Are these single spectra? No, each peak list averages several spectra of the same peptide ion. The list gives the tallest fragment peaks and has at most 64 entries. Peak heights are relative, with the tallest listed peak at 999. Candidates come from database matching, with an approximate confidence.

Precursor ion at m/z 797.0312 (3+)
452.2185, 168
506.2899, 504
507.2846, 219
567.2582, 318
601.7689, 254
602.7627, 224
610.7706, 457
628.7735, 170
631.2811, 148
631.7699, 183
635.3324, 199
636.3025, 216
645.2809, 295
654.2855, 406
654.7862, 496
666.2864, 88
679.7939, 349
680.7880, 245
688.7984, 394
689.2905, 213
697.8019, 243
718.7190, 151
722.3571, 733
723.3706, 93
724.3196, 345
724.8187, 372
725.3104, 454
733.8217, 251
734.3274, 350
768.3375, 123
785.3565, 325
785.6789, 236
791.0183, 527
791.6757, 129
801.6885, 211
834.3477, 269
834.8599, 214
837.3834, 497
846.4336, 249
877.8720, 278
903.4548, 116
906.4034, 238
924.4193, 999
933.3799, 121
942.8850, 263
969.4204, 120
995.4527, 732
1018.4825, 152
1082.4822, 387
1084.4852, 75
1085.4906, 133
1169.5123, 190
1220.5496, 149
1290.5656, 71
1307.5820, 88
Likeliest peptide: SVQHPSPLGDDSSSASDSEPVYK
How sure: confident
Next best: none in contention
PTMs: none
Formula: C100H153N27O41
Calculated mass: 2388.0717 Da
Fragment ions: y4 at 506.2899, y5 at 635.3324, y6 at 722.3571, y7 at 837.3834, y8 at 924.4193, y9 at 995.4527, y10 at 1082.4822, y11 at 1169.5123, y12 2+ at 628.7735, y19 2+ at 969.4204, b4 at 452.2185, b6 at 636.3025, b8 at 846.4336, b9 at 903.4548, b10 at 1018.4825, b11 2+ at 567.2582, b12 at 1220.5496, b12 2+ at 610.7706, b13 at 1307.5820, b13 2+ at 654.2855, b14 2+ at 697.8019, b17 2+ at 834.3477, b18 2+ at 877.8720, y8-H2O at 906.4034, b12-H2O 2+ at 601.7689, b13-H2O 2+ at 645.2809, b14-H2O 2+ at 688.7984, b14-NH3 2+ at 689.2905, b15-H2O 2+ at 724.3196, b19-H2O 2+ at 933.3799, precursor-H2O 3+ at 791.0183, y4 13C at 507.2846, b13 2+ 13C at 654.7862, y6 13C at 723.3706, b15-H2O 2+ 13C at 724.8187, b15-H2O 2+ 13C2 at 725.3104, b17 2+ 13C at 834.8599

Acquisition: Sample organism: Zea mays. Peptides were fragmented with CID.